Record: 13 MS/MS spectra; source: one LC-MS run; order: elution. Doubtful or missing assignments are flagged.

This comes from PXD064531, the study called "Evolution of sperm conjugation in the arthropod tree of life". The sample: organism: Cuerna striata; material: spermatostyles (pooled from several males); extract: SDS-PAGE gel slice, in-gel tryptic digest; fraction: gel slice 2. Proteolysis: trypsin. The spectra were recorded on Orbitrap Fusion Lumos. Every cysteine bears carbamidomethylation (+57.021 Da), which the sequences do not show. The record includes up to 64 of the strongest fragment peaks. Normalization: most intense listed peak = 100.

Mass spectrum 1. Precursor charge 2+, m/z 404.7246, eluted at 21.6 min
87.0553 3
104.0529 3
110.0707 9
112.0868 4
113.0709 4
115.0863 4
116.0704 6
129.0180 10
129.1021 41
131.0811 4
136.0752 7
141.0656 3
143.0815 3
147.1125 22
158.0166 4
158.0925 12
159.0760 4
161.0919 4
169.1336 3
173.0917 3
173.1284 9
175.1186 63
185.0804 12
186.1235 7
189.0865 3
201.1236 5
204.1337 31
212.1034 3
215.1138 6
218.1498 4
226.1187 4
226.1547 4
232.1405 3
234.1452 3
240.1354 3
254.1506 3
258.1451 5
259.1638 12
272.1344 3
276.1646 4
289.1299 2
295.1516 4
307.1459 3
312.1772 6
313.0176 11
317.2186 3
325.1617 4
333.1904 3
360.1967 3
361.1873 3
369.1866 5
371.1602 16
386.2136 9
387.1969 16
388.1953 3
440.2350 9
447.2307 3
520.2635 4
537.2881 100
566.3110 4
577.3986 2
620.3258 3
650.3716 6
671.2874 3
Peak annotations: [(110.0707, "Imm-H"), (112.0868, "Imm-R-NH3"), (131.0811, "a2"), (141.0656, "b2-H2O"), (158.0925, "y1-NH3"), (159.0760, "b2"), (175.1186, "y1"), (226.1187, "int. PQ"), (254.1506, "b3-H2O"), (295.1516, "y2-NH3"), (312.1772, "y2"), (440.2350, "y3"), (520.2635, "y4-NH3"), (537.2881, "y4"), (650.3716, "y5")]
Interpretation: GTLPQHR (confidence 0.85)

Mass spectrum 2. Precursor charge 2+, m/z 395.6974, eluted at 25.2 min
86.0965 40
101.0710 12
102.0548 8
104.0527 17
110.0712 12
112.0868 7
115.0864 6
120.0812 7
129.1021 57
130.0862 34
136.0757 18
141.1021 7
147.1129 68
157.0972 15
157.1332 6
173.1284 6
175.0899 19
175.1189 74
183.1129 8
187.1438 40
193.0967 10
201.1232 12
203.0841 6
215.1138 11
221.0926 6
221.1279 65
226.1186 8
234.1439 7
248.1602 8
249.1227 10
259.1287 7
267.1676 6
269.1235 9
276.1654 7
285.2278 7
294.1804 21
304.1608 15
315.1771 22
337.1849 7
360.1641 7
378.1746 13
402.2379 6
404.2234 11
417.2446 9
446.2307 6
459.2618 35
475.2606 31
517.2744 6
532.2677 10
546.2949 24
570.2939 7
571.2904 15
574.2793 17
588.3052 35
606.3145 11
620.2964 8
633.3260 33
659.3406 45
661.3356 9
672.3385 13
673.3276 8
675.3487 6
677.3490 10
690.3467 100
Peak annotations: [(101.0710, "Imm-Q"), (102.0548, "Imm-E"), (104.0527, "Imm-M"), (112.0868, "Imm-R-NH3"), (175.0899, "a2"), (175.1189, "y1"), (203.0841, "b2"), (402.2379, "y3"), (459.2618, "y4"), (570.2939, "y5-H2O"), (571.2904, "y5-NH3"), (588.3052, "y5"), (659.3406, "y6")]
Interpretation: MAEGVQR (confidence 0.70)

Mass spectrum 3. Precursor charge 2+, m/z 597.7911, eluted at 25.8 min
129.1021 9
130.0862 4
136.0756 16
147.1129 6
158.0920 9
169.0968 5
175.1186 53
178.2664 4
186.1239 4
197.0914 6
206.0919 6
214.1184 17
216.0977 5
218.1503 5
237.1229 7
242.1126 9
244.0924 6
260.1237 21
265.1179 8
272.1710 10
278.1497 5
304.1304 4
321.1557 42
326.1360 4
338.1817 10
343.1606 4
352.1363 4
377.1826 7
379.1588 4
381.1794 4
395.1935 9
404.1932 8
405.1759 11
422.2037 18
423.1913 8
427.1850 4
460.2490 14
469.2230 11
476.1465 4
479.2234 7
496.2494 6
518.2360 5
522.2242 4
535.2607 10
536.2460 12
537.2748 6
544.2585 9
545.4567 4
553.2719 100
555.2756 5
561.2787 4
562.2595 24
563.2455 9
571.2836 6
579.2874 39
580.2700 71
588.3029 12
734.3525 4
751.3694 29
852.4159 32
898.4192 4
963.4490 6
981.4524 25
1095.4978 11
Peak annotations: nothing assigned
Interpretation: not identified

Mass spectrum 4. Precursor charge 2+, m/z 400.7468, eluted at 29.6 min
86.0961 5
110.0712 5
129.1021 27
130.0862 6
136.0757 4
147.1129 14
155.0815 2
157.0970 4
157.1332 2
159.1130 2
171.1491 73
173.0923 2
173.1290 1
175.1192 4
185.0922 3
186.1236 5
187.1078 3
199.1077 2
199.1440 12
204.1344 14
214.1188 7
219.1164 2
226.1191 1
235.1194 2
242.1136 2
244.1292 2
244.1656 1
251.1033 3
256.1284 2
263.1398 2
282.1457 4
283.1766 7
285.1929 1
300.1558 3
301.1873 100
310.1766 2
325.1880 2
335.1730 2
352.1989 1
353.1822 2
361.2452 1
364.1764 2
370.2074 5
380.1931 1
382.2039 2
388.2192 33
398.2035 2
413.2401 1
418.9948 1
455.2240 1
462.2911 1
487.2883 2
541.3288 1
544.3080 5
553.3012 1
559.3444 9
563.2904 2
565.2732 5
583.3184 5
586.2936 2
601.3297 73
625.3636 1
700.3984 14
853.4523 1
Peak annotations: [(86.0961, "Imm-L/I"), (129.1021, "y1-H2O"), (130.0862, "y1-NH3"), (147.1129, "y1"), (361.2452, "y3"), (462.2911, "y4"), (541.3288, "y5-H2O"), (559.3444, "y5")]
Interpretation: [Acetyl]-AKPTTIK (confidence 0.75)
Probable second peptide in the scan: VVGGVSPGK (2+, m/z 400.24): b2 199.1440, y2 204.1344, y3 301.1873, y4 388.2192, y5 487.2883, y6 544.3080, y7 601.3297, y8 700.3984

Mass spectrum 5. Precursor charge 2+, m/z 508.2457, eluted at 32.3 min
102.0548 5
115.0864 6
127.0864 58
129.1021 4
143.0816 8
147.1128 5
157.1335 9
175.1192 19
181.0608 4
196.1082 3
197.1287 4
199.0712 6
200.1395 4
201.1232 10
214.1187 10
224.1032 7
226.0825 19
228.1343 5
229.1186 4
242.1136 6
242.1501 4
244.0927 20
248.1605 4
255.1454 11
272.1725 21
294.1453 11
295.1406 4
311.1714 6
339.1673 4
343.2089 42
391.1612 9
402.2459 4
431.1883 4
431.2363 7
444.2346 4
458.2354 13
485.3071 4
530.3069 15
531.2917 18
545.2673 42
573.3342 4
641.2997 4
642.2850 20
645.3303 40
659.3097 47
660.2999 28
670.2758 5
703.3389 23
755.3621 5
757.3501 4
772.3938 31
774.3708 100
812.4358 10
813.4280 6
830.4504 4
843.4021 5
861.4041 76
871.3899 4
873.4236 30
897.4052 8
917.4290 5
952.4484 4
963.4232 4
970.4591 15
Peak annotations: nothing assigned
Interpretation: not identified

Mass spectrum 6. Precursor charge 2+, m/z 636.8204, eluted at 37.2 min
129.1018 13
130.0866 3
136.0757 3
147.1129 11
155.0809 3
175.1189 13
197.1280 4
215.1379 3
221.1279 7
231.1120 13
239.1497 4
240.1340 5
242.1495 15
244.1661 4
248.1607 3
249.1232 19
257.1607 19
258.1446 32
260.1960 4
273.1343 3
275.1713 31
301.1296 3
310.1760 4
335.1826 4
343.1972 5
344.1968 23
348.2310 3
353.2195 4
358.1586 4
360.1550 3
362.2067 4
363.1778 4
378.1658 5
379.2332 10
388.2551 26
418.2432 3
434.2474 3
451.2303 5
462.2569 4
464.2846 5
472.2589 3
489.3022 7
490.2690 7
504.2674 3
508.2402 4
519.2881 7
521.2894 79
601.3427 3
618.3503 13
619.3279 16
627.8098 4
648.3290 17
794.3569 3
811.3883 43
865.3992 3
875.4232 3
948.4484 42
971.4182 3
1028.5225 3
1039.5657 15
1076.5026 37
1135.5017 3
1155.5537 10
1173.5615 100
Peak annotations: nothing assigned
Interpretation: no peptide assigned

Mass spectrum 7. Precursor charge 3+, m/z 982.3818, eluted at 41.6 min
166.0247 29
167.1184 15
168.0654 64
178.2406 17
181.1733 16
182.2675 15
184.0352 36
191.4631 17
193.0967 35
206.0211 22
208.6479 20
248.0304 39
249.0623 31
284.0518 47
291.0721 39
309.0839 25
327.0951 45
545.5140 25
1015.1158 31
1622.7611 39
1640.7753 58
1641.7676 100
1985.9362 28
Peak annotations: nothing assigned
Interpretation: unknown

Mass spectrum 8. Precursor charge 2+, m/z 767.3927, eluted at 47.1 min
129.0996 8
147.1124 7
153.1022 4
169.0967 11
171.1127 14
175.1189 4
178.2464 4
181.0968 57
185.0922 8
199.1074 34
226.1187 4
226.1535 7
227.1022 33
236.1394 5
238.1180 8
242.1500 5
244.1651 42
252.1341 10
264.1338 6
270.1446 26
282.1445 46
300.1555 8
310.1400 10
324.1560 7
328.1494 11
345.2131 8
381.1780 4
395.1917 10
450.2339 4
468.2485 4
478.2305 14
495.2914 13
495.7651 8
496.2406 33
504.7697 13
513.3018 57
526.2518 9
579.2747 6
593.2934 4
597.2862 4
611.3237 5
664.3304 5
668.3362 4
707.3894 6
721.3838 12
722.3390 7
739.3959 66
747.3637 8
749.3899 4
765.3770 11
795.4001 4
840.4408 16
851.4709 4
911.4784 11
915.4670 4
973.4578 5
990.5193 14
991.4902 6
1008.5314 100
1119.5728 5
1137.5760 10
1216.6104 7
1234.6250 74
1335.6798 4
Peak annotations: nothing assigned
Interpretation: no reliable match

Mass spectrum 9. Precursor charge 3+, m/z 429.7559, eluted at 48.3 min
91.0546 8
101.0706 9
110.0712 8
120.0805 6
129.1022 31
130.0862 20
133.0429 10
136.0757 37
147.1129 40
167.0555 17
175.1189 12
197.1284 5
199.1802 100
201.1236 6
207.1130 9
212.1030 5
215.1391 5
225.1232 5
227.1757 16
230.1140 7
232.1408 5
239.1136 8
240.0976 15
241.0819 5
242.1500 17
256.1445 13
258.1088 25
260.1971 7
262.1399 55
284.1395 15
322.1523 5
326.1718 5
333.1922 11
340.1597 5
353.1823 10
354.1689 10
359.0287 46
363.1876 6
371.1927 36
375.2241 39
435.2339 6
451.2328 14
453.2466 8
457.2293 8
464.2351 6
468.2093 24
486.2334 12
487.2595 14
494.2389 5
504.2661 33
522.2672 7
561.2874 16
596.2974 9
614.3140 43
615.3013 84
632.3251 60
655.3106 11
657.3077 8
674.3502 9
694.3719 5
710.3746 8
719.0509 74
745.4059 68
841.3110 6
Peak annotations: nothing assigned
Interpretation: unassigned

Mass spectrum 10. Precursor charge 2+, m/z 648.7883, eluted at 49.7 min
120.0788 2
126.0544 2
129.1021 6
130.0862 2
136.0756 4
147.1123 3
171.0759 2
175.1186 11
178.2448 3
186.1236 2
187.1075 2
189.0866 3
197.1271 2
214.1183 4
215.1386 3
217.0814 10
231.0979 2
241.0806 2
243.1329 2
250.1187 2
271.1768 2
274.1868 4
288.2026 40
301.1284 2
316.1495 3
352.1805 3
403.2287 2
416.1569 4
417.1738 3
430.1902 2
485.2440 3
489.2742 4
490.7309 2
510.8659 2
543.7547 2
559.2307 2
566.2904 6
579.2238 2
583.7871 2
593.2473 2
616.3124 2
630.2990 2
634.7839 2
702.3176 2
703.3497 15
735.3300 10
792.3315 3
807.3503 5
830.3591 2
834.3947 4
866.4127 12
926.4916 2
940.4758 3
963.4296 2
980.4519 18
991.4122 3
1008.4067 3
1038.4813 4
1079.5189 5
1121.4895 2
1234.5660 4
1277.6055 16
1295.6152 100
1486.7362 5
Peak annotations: [(120.0788, "Imm-F"), (175.1186, "y1"), (231.0979, "a2"), (241.0806, "b2-H2O"), (274.1868, "y2"), (735.3300, "y7"), (834.3947, "y8"), (1038.4813, "y10")]
Interpretation: EEGFVSGSDDVR (confidence 0.65)
Probable second peptide in the scan: TDVNYHYDIR (2+, m/z 648.30): b2 217.0814, y2 288.2026, b3 316.1495, y3 403.2287, b4 430.1902, y4 566.2904, y5 703.3497, y6 866.4127, y7 980.4519, b8 1008.4067, y8 1079.5189, b9 1121.4895

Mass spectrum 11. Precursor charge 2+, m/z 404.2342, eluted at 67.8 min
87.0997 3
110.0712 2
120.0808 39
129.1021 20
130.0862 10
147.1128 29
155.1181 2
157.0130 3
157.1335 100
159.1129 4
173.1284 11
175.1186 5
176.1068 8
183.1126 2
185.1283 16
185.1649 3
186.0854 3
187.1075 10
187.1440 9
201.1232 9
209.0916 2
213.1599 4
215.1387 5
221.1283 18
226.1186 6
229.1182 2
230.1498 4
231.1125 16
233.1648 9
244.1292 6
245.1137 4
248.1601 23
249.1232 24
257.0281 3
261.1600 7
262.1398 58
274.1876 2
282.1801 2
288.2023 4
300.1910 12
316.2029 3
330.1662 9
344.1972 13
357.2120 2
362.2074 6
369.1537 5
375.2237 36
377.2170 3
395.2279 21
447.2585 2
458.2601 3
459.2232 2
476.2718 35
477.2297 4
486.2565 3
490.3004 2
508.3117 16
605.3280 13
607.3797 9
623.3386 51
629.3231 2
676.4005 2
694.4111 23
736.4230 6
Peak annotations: [(120.0808, "Imm-F"), (129.1021, "y1-H2O"), (130.0862, "y1-NH3"), (147.1128, "y1"), (157.1335, "a2"), (185.1283, "b2"), (187.1440, "int. TL-CO"), (215.1387, "int. TL"), (221.1283, "int. FT-CO"), (229.1182, "int. LD"), (231.1125, "int. FT-H2O"), (233.1648, "int. LF-CO"), (244.1292, "y2-H2O"), (245.1137, "y2-NH3"), (249.1232, "int. FT"), (261.1600, "int. LF"), (262.1398, "y2"), (330.1662, "int. TLD"), (344.1972, "int. LFT-H2O"), (357.2120, "y3-H2O"), (362.2074, "int. LFT"), (375.2237, "y3"), (395.2279, "prec-H2O++"), (458.2601, "y4-H2O"), (476.2718, "y4"), (605.3280, "y5-H2O"), (623.3386, "y5"), (736.4230, "y6")]
Interpretation: ALFTLDK (confidence 0.98)
Probable second peptide in the scan: LSVLFTK (2+, m/z 404.25): b2 201.1232, y2 248.1601, b3 300.1910, y4 508.3117, y5 607.3797, y6 694.4111

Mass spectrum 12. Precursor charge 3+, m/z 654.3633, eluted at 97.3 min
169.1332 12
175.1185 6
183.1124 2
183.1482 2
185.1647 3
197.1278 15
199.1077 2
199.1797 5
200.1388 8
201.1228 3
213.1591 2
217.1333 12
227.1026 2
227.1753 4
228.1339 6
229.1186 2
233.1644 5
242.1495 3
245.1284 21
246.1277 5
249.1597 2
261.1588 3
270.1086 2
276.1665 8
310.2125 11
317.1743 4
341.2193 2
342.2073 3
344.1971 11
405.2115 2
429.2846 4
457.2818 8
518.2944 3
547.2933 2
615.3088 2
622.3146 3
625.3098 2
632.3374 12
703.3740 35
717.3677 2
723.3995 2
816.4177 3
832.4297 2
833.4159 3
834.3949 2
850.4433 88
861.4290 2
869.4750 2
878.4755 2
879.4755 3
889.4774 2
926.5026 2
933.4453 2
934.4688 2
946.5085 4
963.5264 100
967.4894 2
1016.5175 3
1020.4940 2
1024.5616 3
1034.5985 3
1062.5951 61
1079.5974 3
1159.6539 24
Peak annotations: nothing assigned
Interpretation: no peptide assigned
Seems to contain ions of: FPVLFANLETR (2+, m/z 653.86): y1 175.1185, b2 245.1284, y2 276.1665, b3 344.1971, y3 405.2115, b4 457.2818, y4 518.2944, y5 632.3374, y6 703.3740, y7 850.4433, y8 963.5264, y9 1062.5951, y10 1159.6539

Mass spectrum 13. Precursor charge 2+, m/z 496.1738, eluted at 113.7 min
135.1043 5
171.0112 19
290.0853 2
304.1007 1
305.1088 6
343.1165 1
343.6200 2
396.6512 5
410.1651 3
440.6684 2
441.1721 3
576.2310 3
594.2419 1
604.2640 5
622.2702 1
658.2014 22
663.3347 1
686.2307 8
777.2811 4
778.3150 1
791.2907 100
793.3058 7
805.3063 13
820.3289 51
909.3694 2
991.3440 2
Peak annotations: nothing assigned
Interpretation: unknown